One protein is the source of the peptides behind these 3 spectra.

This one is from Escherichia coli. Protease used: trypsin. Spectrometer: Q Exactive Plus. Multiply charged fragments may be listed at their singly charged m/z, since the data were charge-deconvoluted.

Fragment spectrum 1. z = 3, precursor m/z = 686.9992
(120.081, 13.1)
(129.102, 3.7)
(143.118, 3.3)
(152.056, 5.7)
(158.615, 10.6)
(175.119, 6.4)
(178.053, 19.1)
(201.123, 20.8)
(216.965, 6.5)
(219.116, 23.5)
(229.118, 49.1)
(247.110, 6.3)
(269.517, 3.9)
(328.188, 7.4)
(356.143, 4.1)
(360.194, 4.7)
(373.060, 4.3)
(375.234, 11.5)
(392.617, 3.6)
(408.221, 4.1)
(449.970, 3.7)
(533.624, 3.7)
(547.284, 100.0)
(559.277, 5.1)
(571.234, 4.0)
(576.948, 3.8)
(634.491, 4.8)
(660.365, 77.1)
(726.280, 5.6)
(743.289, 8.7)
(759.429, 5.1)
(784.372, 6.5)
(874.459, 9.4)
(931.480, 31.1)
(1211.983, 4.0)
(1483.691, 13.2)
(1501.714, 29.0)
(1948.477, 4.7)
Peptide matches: {"VEVETPEENTGDVIGDLSR": 0.99}
Marked peaks:
m/z 175.119: y1
m/z 201.123: a2
m/z 229.118: b2
m/z 328.188: b3
m/z 356.143: PEE internal
m/z 375.234: y3
m/z 547.284: y5
m/z 571.234: PEENT internal
m/z 660.365: y6
m/z 759.429: y7
m/z 784.372: b7
m/z 874.459: y8
m/z 931.480: y9
m/z 1483.691: y14-18
m/z 1501.714: y14

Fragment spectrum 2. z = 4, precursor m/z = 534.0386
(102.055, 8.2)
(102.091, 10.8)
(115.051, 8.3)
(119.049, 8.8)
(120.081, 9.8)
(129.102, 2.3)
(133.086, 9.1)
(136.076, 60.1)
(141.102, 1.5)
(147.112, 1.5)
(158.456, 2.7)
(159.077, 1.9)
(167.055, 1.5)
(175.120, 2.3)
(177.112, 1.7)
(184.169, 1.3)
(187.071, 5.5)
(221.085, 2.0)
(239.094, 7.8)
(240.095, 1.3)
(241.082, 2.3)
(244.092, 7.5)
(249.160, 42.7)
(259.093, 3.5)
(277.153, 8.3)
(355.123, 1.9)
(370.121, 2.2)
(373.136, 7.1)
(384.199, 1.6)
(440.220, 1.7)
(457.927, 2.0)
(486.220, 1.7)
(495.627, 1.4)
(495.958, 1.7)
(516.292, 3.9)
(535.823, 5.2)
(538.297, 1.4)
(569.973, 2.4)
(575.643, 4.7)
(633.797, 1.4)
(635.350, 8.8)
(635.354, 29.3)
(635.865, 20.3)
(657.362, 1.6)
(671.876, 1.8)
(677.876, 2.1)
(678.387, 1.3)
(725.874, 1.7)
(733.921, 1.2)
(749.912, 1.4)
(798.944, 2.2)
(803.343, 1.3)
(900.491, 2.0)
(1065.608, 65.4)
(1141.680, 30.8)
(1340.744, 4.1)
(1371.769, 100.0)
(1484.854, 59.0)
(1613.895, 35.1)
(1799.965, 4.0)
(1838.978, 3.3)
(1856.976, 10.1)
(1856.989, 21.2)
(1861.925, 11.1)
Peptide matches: {"YLGGEELTEAEIKGALRQR": 0.99}
Marked peaks:
m/z 102.055: immonium E
m/z 115.051: GG internal
m/z 136.076: immonium Y
m/z 159.077: GE-28 internal
m/z 175.120: y1
m/z 187.071: GE internal
m/z 241.082: EE-18 internal
m/z 244.092: GGE internal
m/z 249.160: a2
m/z 259.093: EE internal
m/z 277.153: b2
m/z 373.136: GGEE internal
m/z 457.927: y12^3
m/z 495.627: y13^3
m/z 495.958: y13^3 13C
m/z 535.823: y9^2
m/z 635.865: y11^2
m/z 657.362: y18^3
m/z 677.876: y12-17^2
m/z 733.921: y13-18^2
m/z 798.944: y14-17^2
m/z 900.491: y16^2
m/z 1141.680: y10
m/z 1371.769: y12
m/z 1484.854: y13
m/z 1613.895: y14
m/z 1799.965: y16
m/z 1838.978: y17-18
m/z 1856.976: y17

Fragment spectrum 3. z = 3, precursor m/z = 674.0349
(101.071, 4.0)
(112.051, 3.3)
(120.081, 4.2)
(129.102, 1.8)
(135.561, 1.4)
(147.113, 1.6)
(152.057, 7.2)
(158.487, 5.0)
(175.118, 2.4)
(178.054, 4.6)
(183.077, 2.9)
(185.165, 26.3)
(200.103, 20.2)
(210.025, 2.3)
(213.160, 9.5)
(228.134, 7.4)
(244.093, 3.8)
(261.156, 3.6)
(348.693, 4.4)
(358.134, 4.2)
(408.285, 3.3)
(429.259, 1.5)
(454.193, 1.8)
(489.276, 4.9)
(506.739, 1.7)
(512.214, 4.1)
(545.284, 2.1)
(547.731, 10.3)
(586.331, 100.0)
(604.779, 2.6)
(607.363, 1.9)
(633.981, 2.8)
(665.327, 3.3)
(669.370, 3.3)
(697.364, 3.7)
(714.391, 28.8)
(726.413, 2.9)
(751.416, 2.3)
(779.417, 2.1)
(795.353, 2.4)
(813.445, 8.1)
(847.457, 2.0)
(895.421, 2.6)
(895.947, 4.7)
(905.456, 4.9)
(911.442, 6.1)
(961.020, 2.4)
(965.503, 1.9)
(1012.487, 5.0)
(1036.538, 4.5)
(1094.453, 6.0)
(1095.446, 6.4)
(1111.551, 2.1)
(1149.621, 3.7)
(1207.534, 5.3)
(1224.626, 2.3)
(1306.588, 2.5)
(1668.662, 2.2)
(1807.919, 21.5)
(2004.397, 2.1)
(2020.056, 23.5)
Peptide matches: {"VLNNEIILVTC(cam)GSAFKNK": 0.99}
Marked peaks:
m/z 120.081: immonium F
m/z 129.102: y1-18
m/z 147.113: y1
m/z 185.165: a2
m/z 213.160: b2
m/z 261.156: y2
m/z 358.134: NNE internal
m/z 506.739: y9^2
m/z 607.363: y5
m/z 669.370: y12^2
m/z 751.416: y7
m/z 779.417: b7-17
m/z 847.457: y15^2
m/z 895.947: y16-17^2
m/z 911.442: y8
m/z 961.020: y17^2
m/z 1012.487: y9
m/z 1111.551: y10
m/z 1224.626: y11
m/z 1807.919: y16

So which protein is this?
Elongation factor G (fusA, P0A6N0).

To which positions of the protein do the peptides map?
YLGGEELTEAEIKGALRQR (237-255), VLNNEIILVTCGSAFKNK (256-273), VEVETPEENTGDVIGDLSR (619-637).

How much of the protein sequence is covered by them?
56 of its 704 residues (8%).